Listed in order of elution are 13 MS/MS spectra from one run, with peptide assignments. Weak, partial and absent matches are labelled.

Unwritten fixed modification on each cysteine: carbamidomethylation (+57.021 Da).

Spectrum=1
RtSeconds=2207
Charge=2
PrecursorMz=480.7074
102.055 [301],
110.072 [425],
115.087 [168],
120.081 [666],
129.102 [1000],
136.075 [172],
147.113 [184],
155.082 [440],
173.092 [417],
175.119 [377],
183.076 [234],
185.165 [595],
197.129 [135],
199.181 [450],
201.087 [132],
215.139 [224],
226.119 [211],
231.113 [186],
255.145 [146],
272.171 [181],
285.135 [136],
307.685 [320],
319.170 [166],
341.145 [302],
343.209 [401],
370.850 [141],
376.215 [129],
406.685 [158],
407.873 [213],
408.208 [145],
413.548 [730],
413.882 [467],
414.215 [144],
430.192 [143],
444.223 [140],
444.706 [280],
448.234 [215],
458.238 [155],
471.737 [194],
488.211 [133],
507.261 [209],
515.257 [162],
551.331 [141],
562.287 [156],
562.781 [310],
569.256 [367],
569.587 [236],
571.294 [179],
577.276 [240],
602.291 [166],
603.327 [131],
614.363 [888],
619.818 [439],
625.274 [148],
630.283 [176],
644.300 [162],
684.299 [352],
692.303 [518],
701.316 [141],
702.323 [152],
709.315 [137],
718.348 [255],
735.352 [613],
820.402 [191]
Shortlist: not identified

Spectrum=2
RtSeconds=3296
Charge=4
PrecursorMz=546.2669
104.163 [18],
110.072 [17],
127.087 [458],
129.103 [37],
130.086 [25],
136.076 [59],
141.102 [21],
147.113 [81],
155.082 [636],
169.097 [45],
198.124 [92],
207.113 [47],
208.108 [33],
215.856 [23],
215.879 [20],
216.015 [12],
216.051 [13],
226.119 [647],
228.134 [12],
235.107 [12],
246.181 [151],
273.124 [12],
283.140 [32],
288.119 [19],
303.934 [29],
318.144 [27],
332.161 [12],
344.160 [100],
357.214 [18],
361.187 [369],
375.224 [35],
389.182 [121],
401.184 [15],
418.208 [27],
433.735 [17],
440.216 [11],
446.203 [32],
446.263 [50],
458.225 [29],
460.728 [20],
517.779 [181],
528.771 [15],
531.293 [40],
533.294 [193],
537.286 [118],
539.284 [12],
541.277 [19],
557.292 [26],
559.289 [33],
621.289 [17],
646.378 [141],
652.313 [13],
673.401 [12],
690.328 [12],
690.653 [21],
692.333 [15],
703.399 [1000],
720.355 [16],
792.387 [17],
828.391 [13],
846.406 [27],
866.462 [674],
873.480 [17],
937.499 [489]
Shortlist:
1. LNFSHGSHEYHAESIANIR [low, 45%]
Annotated peaks:
y6: 673.401
y8: 873.480
y12²⁺: 720.355
y14²⁺: 792.387
y17³⁺: 652.313
y18³⁺: 690.328
b2: 228.134
imm(H): 110.072
imm(Y): 136.076
Apparently also in the isolation window: GPAYGLSAEVK (2+), giving y1 147.113, b2 155.082, b3 226.119, y2 246.181, y3 375.224, b4 389.182, b5 446.203, y4 446.263, y5 533.294, b6 559.289, y6 646.378, y7 703.399, b9 846.406, y8 866.462, y9 937.499

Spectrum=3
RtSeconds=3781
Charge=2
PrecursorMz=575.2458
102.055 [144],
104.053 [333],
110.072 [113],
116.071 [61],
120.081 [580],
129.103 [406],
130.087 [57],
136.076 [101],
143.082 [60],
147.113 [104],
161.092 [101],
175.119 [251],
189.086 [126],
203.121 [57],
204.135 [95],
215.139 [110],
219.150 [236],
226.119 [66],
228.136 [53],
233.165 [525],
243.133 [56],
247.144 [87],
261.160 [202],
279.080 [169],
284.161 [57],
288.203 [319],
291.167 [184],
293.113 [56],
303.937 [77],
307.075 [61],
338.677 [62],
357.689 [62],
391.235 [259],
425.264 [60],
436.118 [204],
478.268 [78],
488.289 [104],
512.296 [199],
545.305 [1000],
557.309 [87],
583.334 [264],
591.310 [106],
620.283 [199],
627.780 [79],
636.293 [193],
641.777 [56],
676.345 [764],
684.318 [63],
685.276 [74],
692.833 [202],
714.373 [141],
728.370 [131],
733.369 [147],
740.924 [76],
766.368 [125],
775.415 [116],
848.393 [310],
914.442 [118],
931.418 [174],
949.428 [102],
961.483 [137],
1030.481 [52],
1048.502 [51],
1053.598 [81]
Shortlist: none found

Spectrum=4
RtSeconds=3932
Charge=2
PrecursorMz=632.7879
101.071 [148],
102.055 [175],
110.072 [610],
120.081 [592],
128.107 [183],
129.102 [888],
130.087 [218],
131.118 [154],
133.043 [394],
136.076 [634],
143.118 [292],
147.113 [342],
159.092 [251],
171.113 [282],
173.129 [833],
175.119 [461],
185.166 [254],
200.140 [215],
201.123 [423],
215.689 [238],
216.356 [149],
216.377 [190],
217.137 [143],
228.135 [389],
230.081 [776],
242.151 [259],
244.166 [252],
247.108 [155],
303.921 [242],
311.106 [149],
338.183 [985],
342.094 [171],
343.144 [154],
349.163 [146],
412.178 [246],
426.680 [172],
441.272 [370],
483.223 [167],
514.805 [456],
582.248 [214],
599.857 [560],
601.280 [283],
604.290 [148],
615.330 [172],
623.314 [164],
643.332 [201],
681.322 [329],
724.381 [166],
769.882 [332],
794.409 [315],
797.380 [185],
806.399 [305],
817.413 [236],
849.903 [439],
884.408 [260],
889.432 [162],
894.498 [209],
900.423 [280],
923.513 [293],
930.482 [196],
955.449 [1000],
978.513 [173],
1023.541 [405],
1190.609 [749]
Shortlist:
1. EDDVYSMLHR [low, 40%]
Annotated peaks:
y1: 175.119
y5: 643.332
y6: 806.399
b3-H2O: 342.094
a1: 102.055
imm(H): 110.072
imm(Y): 136.076

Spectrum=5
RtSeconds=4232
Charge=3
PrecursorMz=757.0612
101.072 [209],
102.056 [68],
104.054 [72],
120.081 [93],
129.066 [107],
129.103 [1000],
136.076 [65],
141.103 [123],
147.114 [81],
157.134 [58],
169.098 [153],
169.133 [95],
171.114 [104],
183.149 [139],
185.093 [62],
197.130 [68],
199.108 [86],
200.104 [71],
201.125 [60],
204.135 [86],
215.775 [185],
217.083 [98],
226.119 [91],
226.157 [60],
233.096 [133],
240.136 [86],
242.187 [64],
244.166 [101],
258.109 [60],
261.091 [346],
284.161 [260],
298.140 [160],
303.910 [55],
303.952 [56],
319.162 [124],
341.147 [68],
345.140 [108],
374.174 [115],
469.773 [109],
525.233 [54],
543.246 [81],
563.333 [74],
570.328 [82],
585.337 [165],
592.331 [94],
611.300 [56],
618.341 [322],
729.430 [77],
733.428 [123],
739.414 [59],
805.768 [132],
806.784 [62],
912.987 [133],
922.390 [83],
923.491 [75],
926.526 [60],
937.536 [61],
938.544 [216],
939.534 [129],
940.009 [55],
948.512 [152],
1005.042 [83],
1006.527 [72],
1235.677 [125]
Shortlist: not identified

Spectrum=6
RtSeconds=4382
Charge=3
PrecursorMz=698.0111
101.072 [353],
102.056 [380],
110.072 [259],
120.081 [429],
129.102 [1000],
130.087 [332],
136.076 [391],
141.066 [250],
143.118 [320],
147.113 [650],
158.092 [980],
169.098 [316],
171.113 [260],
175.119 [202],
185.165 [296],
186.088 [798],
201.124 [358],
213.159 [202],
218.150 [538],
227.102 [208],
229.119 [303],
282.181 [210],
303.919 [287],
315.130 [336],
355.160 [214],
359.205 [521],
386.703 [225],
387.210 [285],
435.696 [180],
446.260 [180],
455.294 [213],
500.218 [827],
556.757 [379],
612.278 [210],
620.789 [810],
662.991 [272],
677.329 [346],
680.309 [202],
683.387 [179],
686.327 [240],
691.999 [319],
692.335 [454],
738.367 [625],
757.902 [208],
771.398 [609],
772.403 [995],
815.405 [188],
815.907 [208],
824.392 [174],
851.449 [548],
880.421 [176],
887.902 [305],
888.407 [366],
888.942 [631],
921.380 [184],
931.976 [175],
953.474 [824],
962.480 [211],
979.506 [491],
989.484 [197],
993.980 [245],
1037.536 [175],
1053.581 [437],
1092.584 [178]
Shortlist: no peptide assigned

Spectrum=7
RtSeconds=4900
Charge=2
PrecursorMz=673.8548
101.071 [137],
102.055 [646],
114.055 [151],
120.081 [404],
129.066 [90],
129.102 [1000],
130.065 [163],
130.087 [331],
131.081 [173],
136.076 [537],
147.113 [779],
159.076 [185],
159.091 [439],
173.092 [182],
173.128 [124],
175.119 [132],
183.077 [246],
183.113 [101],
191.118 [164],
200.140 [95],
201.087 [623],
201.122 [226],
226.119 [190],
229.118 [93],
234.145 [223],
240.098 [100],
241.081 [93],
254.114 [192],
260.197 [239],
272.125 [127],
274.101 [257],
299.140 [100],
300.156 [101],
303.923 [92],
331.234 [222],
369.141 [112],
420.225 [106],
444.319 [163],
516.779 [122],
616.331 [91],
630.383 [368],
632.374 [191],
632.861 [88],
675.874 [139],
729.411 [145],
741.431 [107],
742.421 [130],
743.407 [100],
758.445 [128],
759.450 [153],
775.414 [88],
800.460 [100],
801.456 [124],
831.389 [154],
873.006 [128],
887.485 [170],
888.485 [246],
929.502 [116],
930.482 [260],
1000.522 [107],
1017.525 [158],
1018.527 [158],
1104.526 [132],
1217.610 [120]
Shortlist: not identified

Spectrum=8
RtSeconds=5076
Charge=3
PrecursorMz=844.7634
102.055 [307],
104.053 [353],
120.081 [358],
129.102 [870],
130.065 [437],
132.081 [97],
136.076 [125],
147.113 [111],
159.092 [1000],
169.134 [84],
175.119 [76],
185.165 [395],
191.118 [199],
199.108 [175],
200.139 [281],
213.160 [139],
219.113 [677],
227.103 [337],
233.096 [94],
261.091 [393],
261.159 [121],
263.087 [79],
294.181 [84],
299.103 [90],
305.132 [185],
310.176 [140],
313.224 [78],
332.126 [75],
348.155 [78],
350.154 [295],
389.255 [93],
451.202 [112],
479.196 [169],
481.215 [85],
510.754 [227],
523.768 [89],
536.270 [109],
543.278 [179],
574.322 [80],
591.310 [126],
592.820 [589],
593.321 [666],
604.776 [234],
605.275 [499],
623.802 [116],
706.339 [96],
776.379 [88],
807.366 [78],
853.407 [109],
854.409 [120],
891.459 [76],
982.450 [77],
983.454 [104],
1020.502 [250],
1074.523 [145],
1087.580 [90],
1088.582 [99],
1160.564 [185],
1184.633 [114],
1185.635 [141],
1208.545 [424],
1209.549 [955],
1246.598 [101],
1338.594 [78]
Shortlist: unassigned
Part of the spectrum fits: FAMEPEEFDSDTLR (2+), giving y1 175.119, b2 219.113, b3 350.154, b4 479.196, y5 591.310, y6 706.339, y7 853.407, y8 982.450, y10 1208.545

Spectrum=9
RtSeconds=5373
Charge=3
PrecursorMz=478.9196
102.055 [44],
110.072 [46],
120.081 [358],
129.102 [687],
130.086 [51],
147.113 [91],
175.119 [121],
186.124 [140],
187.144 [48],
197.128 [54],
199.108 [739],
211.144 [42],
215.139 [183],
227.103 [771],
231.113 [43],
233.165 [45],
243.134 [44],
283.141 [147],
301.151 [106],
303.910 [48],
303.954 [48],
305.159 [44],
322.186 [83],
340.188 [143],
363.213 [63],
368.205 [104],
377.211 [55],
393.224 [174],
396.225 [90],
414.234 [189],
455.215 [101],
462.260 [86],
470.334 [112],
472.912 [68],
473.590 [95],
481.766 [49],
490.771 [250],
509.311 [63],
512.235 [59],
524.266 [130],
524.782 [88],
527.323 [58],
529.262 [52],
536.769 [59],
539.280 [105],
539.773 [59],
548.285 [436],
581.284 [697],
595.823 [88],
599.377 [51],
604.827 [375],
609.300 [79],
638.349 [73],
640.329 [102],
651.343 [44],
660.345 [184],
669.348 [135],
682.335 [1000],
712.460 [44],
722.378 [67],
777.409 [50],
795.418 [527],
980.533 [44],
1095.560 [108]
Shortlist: unknown

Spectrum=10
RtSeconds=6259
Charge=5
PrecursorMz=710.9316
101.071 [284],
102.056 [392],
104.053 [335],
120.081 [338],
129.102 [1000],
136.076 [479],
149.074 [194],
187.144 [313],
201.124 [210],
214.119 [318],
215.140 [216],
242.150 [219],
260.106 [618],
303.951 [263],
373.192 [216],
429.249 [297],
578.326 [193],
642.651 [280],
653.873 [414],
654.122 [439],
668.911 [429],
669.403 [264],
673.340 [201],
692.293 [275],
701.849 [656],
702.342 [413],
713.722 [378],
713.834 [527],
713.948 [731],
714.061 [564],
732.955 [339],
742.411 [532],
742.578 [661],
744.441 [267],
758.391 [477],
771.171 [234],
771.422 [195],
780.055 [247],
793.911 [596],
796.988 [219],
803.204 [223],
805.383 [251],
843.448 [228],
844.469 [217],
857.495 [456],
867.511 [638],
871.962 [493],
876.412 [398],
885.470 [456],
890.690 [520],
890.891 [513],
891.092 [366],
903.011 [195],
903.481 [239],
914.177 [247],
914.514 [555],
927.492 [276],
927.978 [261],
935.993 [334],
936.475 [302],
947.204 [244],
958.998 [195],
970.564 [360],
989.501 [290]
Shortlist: no peptide assigned

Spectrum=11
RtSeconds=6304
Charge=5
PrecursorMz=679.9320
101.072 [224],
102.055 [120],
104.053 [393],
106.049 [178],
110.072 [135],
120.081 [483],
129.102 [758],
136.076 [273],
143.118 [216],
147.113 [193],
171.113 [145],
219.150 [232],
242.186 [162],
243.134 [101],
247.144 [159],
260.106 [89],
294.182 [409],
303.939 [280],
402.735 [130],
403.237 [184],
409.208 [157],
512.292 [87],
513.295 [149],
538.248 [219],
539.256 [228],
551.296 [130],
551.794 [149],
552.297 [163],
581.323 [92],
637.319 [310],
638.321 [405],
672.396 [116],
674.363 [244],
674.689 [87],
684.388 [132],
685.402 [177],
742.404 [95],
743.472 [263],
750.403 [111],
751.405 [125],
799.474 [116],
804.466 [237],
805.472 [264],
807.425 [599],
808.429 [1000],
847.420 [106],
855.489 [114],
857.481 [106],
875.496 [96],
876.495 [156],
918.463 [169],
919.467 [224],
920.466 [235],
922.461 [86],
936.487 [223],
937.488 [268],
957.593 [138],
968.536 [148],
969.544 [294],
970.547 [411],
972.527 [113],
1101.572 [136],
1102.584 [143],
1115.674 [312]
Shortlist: not identified
Part of the spectrum fits: LKLEAELGNMQGLVEDFK (3+), giving y1 147.113, b2 242.186, y2 294.182, y3 409.208, y4 538.248, y5 637.319, b6 684.388, y6 750.403, y7 807.425, b9 968.536

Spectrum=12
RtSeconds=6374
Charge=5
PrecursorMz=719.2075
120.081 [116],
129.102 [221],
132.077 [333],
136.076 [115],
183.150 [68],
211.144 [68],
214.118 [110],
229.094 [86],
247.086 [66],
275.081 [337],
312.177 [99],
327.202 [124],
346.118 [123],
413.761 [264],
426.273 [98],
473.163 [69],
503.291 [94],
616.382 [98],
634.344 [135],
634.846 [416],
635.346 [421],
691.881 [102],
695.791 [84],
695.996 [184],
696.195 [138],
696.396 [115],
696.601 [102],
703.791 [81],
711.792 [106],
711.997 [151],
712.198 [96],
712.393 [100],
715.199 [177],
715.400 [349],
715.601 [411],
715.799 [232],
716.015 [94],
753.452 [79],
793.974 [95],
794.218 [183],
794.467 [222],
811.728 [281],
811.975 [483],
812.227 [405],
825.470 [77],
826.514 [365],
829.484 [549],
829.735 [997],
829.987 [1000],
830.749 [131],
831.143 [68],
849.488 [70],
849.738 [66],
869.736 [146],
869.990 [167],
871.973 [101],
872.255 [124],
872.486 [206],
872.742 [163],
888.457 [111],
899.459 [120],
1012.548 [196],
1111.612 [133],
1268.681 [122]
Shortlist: no peptide assigned

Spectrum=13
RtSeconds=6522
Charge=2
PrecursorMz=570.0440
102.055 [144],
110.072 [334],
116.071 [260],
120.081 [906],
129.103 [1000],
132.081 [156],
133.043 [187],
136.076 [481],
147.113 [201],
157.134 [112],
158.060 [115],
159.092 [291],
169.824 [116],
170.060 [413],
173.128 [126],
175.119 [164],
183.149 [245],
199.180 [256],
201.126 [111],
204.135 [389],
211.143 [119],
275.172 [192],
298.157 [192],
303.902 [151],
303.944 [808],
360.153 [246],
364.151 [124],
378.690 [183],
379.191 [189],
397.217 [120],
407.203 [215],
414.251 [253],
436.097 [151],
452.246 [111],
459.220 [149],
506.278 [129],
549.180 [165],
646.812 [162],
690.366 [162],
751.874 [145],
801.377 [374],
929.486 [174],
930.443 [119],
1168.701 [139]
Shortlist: unknown

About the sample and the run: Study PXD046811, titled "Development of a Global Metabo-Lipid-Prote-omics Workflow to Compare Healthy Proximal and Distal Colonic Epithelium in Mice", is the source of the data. The sample was sourced from Mus musculus. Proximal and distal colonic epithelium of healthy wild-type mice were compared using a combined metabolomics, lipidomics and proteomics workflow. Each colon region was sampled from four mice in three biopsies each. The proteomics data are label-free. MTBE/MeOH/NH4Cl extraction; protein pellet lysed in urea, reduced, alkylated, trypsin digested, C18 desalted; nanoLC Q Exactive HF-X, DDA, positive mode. The sample: genotype: wild type; health: healthy. Proteolytic enzyme: trypsin. The peptide ions were fragmented by HCD; the mass spectrometer was Q Exactive HF-X.